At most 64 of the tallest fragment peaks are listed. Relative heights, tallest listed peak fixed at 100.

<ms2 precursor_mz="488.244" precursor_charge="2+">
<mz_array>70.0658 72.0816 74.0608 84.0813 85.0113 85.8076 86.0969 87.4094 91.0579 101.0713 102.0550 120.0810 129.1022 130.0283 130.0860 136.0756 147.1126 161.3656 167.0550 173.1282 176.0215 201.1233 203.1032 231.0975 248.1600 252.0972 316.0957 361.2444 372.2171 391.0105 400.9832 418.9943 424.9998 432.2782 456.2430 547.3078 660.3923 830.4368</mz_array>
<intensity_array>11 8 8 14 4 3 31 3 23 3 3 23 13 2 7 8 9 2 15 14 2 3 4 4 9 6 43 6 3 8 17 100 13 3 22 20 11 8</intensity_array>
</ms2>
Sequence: (pyro)-QGM(ox)IDALTK (0.99)
Modifications: cyclisation to pyroglutamate on the N-terminus and oxidation on M3
Theoretical neutral mass: 974.4743 Da
Explained intensity: 42%
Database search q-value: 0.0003
Stretches of unproven order: Q1-M3
Assigned peaks:
  147.1126 y_1
  248.1600 y_2
  361.2444 y_3
  432.2782 y_4
  547.3078 y_5
  660.3923 y_6
  316.0957 b_3
  129.1022 y_1-H2O
  130.0860 y_1-NH3
  252.0972 b_3-CH4SO
  456.2430 parent-CH4SO 2+
  74.0608 immonium T
  84.0813 immonium K-NH3
  86.0969 immonium L/I
  101.0713 immonium Q

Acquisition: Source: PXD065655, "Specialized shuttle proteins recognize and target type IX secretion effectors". The sample analysed here came from Flavobacterium johnsoniae. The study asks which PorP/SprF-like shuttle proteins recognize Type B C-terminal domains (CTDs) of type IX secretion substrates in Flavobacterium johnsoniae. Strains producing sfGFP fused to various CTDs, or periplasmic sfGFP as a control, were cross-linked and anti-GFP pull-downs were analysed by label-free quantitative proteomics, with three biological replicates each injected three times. The sample: strain: CJ1827 (streptomycin-resistant derivative of ATCC 17061); material: cell lysate; medium: Casitone Yeast Extract (CYE); extract: anti-GFP co-immunoprecipitation after DSSO cross-linking. The proteins had been digested by trypsin. The experiment used Q Exactive Plus as its mass spectrometer. Processing: isotope clusters collapsed and converted to charge 1; other peaks left as measured.